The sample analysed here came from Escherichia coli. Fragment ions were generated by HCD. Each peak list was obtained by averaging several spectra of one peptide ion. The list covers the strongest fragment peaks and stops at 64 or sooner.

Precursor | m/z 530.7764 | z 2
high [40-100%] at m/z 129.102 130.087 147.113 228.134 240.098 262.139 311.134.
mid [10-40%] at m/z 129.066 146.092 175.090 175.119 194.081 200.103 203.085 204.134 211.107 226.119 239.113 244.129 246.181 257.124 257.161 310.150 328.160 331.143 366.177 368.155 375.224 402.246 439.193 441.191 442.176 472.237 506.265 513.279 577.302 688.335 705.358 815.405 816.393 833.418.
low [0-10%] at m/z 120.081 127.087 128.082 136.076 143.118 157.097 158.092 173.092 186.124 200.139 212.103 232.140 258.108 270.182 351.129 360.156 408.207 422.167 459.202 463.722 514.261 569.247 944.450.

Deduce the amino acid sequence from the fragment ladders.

The neutral mass is 1059.538 Da for the 2+ precursor at m/z 530.7764.

Start at 19.018 (water plus a proton) and follow the y series from the C-terminus:
y1 147.113: +128.095 = K
y2 262.139: +115.026 = D
y3 375.224: +113.085 = L/I
y4 506.265: +131.041 = M
y5 577.302: +71.037 = A
y6 705.358: +128.056 = Q
y7 833.418: +128.060 = Q
Gap between the last y ion and the whole peptide (MH+): 227.13 = maybe A + R, or L/I + N, or Q + V; order not shown

So far the sequence reads [227.13 Da]QQAMLDK, with masses in place of the unread parts. Any L could be I.

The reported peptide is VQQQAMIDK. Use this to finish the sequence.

The gap of 227.13 is VQ, calculated 227.127.
Whole peptide: calculated 1059.538 Da, measured 1059.538.

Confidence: 99%
Fragment annotation: 129.10 = y1-H2O; 130.09 = y1-NH3; 147.11 = y1; 175.09 = internal AM-CO; 200.10 = internal QA; 200.14 = a2; 203.09 = internal AM; 211.11 = b2-NH3; 228.13 = b2; 244.13 = y2-H2O; 257.12 = internal QQ; 262.14 = y2; 328.16 = internal QQA; 331.14 = internal QAM; 360.16 = internal MID; 375.22 = y3; 408.21 = y7-H2O 2+; 459.20 = internal QQAM; 472.24 = y8-H2O 2+; 506.27 = y4; 577.30 = y5; 688.34 = y6-NH3; 705.36 = y6; 815.41 = y7-H2O; 816.39 = y7-NH3; 833.42 = y7; 944.45 = y8-NH3